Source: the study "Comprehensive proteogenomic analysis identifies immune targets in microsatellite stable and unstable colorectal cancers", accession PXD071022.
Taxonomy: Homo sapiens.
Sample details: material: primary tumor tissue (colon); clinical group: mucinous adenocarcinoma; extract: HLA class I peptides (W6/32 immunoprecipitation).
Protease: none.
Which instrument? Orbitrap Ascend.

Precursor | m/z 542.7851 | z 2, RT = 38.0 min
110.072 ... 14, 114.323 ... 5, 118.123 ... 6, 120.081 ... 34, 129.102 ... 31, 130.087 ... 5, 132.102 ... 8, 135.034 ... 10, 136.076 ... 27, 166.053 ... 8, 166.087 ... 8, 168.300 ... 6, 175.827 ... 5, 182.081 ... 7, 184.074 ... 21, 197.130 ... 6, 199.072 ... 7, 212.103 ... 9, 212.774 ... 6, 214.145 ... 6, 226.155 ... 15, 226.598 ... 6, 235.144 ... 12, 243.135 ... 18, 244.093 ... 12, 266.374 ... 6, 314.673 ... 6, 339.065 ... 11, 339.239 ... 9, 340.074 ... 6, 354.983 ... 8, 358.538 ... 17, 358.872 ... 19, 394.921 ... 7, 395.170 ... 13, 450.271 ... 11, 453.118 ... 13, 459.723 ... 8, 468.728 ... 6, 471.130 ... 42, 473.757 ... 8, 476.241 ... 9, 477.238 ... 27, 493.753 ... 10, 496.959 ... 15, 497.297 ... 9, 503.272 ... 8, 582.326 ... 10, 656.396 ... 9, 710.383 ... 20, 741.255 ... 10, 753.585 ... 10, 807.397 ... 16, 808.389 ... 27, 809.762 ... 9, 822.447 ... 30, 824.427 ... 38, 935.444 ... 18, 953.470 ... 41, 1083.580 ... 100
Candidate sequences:
#1 KPLQDQNEL | 99%
Precursor mass error: -0.4 ppm; Share of listed intensity explained: 24%; Cleavages seen: 6 of 8; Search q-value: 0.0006; From protein: Splicing factor 3A subunit 3 (SF3A3, Q12874); Residues: 201-209; Taxon: Homo sapiens
Peak assignments:
* 132.102 = y1+
* 226.155 = b2+
* 243.135 = y2-H2O+
* 339.239 = b3+
* 450.271 = b4-NH3+
* 468.728 = b8-NH3++
* 477.238 = b8++
* 582.326 = b5+
* 710.383 = b6+
* 807.397 = b7-NH3+
* 824.427 = b7+
* 953.470 = b8+